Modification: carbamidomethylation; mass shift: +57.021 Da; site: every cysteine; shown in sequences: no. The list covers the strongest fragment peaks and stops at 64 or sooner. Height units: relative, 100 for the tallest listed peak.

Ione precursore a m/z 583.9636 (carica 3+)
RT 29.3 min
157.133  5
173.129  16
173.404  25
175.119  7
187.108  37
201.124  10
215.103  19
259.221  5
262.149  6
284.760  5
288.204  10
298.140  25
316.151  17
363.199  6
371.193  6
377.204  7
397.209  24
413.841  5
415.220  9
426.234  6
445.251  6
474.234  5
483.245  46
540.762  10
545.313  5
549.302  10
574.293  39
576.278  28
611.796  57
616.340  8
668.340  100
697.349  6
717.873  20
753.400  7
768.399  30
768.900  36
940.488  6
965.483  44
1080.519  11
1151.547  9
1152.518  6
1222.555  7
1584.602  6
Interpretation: DVTVLAADPDHAQEIR [high, 99%]
Modified residues: none | Formula: C74H120N22O27 | Precursor error: -0.2 ppm | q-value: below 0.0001 | Protein's organism: Ferrimicrobium acidiphilum | Measured neutral mass: 1748.869 Da
Peak identities:
668.340  y12(2+)
611.796  y11(2+)
483.245  y8(2+)
965.483  y8
187.108  a2
768.900  y14(2+) isotope
768.399  y14(2+)
576.278  y10(2+)
298.140  b3-18
397.209  b4-18
717.873  y13(2+)
215.103  b2
316.151  b3
173.129  int. VT-28
1080.519  y9
540.762  y9(2+)
288.204  y2
201.124  int. VT
1151.547  y10
415.220  b4
616.340  y5
175.119  y1
377.204  y6(2+)
753.400  y6
371.193  int. QEI

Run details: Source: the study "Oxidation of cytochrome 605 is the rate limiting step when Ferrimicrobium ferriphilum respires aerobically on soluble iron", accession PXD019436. organism=Ferrimicrobium acidiphilum DSM 19497. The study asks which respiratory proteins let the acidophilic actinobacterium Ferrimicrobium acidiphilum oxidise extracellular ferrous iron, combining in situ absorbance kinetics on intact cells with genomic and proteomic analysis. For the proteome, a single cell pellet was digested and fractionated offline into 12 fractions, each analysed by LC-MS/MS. Recorded for this sample: strain: DSM 19497; material: cells. Digestion: trypsin. Acquired on Orbitrap Fusion with HCD.